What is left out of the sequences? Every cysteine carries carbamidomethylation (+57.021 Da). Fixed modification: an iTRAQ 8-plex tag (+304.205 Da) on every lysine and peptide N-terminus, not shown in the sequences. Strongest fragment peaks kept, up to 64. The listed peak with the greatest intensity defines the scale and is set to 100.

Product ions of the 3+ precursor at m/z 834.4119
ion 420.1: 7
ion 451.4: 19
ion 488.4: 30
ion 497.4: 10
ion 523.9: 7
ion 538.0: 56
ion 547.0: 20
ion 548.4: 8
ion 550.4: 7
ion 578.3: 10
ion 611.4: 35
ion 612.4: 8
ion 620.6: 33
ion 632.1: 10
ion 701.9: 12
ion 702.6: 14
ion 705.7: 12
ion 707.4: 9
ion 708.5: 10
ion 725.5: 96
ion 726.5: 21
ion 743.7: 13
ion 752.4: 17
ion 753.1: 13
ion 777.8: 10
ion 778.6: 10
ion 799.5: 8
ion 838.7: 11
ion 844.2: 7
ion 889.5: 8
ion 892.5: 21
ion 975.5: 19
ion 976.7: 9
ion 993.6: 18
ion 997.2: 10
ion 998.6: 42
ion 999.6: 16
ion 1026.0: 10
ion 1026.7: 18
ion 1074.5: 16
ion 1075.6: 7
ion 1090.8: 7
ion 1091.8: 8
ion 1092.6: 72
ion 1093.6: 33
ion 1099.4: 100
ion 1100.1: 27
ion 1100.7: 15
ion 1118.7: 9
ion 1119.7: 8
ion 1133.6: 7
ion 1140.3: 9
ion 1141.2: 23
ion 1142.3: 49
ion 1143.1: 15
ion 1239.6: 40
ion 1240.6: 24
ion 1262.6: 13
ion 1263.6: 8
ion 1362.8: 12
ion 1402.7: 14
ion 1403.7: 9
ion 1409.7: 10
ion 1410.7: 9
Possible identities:
- SADEGQTVFYTCINCK | 99%
Chemical formula: C93[13C]14H169N27[15N]2O35S2 | Calculated monoisotopic mass: 2500.2188 Da | Precursor error: -2.0 ppm | Cleavages seen: 12 of 15 | Protein match: DNA-directed RNA polymerase I subunit RPA12 (Polr1h, Q6MFY5)
Peak assignments:
* 725.5 = y3
* 1092.6 = b8
* 538.0 = b8-H2O++
* 998.6 = y5
* 1239.6 = b9
* 611.4 = y2
* 1093.6 = b8 M+1
* 620.6 = b9++
* 1240.6 = b9 M+1
* 892.5 = b6
* 726.5 = y3 M+1
* 547.0 = b8++
* 975.5 = b7-H2O
* 451.4 = y1
* 993.6 = b7
* 752.4 = b11++
* 999.6 = y5 M+1
* 1402.7 = b10
* 1262.6 = y7
* 705.7 = y8++
* 701.9 = b10++
* 838.7 = y4
* 708.5 = y3-NH3
* 1026.0 = b15++
* 632.1 = y7++
* 578.3 = b3
* 1409.7 = y8
* 976.7 = b7-H2O M+1
* 1410.7 = y8 M+1
* 707.4 = b4
* 1403.7 = b10 M+1
* 612.4 = y2 M+1
* 1263.6 = y7 M+1
* 420.1 = y4++

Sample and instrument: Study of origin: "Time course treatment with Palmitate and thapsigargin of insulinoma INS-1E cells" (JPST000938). Sampled organism(s): Rattus rattus. Recorded for this sample: material: INS-1E insulinoma cells; strain: INS-1E. The peptides come from proteins digested with trypsin. Instrument: LTQ Orbitrap Velos, CID. MS2 resolution: low (0.5 m/z tolerance).